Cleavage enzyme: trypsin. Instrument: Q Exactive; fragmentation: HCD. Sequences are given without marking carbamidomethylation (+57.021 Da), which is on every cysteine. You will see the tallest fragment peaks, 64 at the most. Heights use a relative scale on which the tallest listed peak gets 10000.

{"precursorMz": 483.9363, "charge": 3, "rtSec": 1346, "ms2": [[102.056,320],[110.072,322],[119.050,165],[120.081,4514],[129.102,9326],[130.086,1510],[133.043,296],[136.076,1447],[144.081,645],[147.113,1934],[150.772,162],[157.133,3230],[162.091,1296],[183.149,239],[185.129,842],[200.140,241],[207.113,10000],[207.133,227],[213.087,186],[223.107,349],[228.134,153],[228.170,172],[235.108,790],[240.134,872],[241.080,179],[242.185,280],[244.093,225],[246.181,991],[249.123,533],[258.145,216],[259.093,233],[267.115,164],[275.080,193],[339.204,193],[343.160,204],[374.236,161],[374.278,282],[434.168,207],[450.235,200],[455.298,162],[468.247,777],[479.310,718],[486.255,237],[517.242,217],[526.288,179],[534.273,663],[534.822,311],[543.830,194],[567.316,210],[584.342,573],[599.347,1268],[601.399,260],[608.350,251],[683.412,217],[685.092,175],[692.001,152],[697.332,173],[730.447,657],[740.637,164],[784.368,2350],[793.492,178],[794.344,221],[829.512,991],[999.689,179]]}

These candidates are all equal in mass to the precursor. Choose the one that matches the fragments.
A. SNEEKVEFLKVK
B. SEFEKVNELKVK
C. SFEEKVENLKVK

C
b and y ions matched in the spectrum: 3 for A, 7 for B and 10 for C.

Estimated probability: 99%
Matched peaks: 102.056 -> imm(E), 120.081 -> imm(F), 129.102 -> y1-H2O, 130.086 -> y1-NH3, 147.113 -> y1, 200.140 -> NL-CO internal, 207.113 -> a2, 228.134 -> NL internal, 228.170 -> y2-H2O, 235.108 -> b2, 240.134 -> EK-H2O internal, 241.080 -> EE-H2O internal, 242.185 -> LK internal, 244.093 -> EN internal, 246.181 -> y2, 258.145 -> EK internal, 259.093 -> EE internal, 343.160 -> VEN internal, 374.278 -> y3, 455.298 -> NLKV internal, 479.310 -> y8++, 486.255 -> EEKV internal, 534.822 -> y9-H2O++, 543.830 -> y9++, 599.347 -> y10-H2O++, 601.399 -> y5, 608.350 -> y10++, 730.447 -> y6, 829.512 -> y7